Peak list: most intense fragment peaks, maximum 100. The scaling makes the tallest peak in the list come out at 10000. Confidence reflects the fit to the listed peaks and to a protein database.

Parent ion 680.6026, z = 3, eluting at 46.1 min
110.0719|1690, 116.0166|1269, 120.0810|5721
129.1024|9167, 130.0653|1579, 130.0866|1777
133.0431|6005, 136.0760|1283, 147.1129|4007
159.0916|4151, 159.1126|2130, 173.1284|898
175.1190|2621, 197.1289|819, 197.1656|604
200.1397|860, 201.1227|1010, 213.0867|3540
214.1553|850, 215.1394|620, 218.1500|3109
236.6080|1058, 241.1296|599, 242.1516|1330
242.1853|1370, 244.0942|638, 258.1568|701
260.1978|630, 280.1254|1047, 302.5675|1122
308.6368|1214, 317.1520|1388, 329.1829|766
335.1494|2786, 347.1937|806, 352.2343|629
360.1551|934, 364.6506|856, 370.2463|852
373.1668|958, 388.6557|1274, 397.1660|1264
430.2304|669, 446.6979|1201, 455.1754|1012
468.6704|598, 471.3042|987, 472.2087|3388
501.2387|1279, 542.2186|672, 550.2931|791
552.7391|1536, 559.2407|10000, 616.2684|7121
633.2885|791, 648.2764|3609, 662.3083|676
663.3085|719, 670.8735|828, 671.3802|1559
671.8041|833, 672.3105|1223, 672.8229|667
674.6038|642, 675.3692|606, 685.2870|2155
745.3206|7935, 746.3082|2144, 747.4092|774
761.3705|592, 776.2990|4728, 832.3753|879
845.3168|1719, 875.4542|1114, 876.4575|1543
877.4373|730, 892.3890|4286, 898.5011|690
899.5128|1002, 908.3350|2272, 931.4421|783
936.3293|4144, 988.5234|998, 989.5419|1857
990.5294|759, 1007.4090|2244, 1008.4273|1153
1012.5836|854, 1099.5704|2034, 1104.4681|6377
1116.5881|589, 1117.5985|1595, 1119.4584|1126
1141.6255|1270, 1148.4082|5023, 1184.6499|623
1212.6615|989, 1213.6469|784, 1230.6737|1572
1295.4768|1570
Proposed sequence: TRNEDC[+57.0215]C[+57.0215]PDFWSHC[+57.0215]R (confidence 99%)
Theoretical neutral mass: 2038.7832 Da
Explained intensity: 54%
Bond coverage: 12 of 14
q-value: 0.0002
Precursor neutral mass: 2038.786 Da
Order taken from the database: T1-R2, N3-E4
Fragment ions: 110.0719 Imm-H; 120.0810 Imm-F; 133.0431 Imm-C(cam); 159.0916 Imm-W; 175.1190 y1+; 213.0867 int PD; 236.6080 y3++; 241.1296 b2-NH3+; 244.0942 int NE; 258.1568 b2+; 280.1254 y4++; 308.6368 b5++; 335.1494 y2+; 360.1551 int PDF; 364.6506 y5-NH3++; 373.1668 y5++; 388.6557 b6++; 446.6979 y6++; 468.6704 b7++; 472.2087 y3+; 501.2387 b4+; 542.2186 y4-NH3+; 552.7391 y8++; 559.2407 y4+; 616.2684 b5+; 674.6038 precursor-H2O+++; 745.3206 y5+; 776.2990 b6+; 892.3890 y6+; 908.3350 a7+; 936.3293 b7+; 1007.4090 y7+; 1104.4681 y8+; 1148.4082 b9+; 1295.4768 b10+
Further peaks fit a co-eluting peptide: KLQLEATNIEAK (2+, m/z 679.39): 147.1129 y1+; 218.1500 y2+; 242.1853 b2+; 347.1937 y3+; 370.2463 b3+; 675.3692 y6+; 898.5011 b8+; 1116.5881 y10+

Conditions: organism=Tenebrio molitor. The sample: material: ovary; time: 1 days post-eclosion. The proteins underwent trypsin digestion. Peptides were fragmented with HCD and the spectra were recorded on Q Exactive HF.